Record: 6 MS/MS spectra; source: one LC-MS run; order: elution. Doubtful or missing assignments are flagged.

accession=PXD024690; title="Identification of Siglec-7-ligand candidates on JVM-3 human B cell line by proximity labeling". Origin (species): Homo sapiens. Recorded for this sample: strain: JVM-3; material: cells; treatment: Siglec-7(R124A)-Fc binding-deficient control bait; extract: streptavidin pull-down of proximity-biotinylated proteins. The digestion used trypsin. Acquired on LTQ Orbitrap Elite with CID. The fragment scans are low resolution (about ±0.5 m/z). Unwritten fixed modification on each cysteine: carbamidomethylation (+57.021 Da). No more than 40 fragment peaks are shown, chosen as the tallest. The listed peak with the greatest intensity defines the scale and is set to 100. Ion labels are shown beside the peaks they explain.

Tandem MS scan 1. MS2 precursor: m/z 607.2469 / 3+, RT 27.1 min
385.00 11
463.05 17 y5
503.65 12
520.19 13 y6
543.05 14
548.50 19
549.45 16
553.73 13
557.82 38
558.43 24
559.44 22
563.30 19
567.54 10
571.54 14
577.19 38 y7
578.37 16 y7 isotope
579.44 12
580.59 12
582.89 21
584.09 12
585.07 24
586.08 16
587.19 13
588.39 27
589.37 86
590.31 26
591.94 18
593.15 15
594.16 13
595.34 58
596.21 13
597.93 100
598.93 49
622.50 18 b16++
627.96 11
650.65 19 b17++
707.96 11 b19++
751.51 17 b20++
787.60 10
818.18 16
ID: [Formyl]-GGSGGSYGGGGSGGGYGGGSGSR
ID confidence: 15%
Close rivals: GGSGGSYGGGGS[Formyl]GGGYGGGSGSR - 10%
The doubt is over which residue is modified.

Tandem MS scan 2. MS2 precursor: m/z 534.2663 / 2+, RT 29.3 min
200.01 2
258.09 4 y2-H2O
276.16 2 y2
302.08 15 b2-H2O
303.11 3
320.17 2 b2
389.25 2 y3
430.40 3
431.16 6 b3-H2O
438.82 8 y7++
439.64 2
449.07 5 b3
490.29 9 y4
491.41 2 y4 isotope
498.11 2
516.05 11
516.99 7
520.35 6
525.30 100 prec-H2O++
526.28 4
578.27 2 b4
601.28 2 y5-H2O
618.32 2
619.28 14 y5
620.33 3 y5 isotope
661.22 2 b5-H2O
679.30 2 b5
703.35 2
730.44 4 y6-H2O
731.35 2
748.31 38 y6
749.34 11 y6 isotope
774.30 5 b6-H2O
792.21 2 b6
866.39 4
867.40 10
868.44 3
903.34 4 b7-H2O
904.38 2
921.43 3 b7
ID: [Formyl]-YKEETIEK
ID confidence: 85%
Calculated monoisotopic mass: 1066.5183 Da; Share of listed intensity explained: 79%; Residues whose order the peaks leave open: none

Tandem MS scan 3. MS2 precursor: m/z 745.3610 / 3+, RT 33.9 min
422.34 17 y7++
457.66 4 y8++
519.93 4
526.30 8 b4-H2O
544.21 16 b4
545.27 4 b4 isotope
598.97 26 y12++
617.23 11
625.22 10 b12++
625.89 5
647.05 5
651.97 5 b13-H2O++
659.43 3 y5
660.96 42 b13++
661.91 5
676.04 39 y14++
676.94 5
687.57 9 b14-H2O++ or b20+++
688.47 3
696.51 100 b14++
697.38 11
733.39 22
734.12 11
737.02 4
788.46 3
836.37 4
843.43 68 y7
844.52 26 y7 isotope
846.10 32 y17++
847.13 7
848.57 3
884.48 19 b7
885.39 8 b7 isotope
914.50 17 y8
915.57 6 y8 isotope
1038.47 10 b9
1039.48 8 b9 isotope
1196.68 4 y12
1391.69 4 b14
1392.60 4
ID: [Formyl]-HHLQPENPGPGGAAPSLEQNR
ID confidence: 35%

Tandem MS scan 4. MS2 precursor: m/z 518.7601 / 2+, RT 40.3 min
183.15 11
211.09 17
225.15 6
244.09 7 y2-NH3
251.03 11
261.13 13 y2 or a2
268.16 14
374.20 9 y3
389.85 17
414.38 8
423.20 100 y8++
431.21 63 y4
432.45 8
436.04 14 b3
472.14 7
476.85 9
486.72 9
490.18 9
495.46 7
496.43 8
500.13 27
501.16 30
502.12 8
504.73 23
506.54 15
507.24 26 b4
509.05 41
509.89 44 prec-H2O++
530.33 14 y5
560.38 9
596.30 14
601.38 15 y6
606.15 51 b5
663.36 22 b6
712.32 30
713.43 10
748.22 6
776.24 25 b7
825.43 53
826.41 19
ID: [Formyl]-YPM[Oxidation]AVGLNK
ID confidence: 90%
Calculated monoisotopic mass: 1035.5059 Da; Share of listed intensity explained: 48%; Residues whose order the peaks leave open: P2-M3, N8-K9

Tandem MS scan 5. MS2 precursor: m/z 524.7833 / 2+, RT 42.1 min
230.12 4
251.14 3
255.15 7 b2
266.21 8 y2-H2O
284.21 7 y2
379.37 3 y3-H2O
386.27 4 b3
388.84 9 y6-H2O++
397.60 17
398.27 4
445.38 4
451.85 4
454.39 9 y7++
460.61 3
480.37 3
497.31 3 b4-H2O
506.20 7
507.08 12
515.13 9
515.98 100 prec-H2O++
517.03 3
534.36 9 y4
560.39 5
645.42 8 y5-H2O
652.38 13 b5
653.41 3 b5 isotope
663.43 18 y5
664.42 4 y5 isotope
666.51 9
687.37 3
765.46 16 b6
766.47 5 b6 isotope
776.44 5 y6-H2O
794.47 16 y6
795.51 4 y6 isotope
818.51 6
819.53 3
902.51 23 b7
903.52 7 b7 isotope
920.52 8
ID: [Formyl]-ILMEHIHK
ID confidence: 90%
Calculated monoisotopic mass: 1047.5535 Da; Share of listed intensity explained: 72%; Residues whose order the peaks leave open: none

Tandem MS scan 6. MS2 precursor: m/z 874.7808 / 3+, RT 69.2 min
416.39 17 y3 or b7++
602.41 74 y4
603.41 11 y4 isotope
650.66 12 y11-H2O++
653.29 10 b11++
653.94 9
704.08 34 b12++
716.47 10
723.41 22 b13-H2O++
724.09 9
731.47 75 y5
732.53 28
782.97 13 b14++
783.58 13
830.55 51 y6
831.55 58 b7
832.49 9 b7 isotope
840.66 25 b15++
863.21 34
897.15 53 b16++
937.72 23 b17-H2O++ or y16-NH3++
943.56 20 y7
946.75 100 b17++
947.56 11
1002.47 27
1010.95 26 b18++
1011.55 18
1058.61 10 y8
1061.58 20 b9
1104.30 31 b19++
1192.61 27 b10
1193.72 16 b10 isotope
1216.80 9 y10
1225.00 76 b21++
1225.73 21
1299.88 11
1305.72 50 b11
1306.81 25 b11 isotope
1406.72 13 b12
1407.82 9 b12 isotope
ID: [Formyl]-LQVEHPVTEMITGTDLVEWQLR
ID confidence: 75%